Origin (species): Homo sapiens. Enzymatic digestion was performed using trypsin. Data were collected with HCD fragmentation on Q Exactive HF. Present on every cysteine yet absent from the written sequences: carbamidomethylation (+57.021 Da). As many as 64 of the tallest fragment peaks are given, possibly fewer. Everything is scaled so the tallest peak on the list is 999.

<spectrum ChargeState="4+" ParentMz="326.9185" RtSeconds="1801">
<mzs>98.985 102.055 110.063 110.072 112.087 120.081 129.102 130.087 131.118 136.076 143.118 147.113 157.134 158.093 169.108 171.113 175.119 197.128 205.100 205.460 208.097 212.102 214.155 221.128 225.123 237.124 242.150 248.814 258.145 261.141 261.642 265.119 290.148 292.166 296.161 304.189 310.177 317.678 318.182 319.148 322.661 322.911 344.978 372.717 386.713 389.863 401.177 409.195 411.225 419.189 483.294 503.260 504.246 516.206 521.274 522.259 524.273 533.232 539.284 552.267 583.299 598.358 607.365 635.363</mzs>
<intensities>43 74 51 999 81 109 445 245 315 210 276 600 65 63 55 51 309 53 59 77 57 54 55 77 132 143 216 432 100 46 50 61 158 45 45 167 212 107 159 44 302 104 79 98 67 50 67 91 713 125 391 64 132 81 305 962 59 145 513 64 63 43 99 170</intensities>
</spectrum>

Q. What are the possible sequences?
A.
  HRDLLHNEDR (confident)

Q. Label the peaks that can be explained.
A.
imm. E 102.06
imm. H 110.07
imm. R-NH3 112.09
y1-NH3 158.09
y1 175.12
b3++ 205.10
b6+++ 258.15
b4++ 261.64
y2 290.15
b7+++ 296.16
b5++ 318.18
prec-NH3++++ 322.66
prec-NH3++++ 13C 322.91
b6++ 386.71
y9+++ 389.86
y3-H2O 401.18
b3 409.20
y3 419.19
y4-NH3 516.21
y4 533.23
a5 607.37
b5 635.36

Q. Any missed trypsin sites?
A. Cleavage was missed after R2, for a total of 1.

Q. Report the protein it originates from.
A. Cleavage and polyadenylation specificity factor subunit 7 (CPSF7, Q8N684), residues 438 to 447.

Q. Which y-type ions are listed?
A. y1, y2, y3, y4 and y9.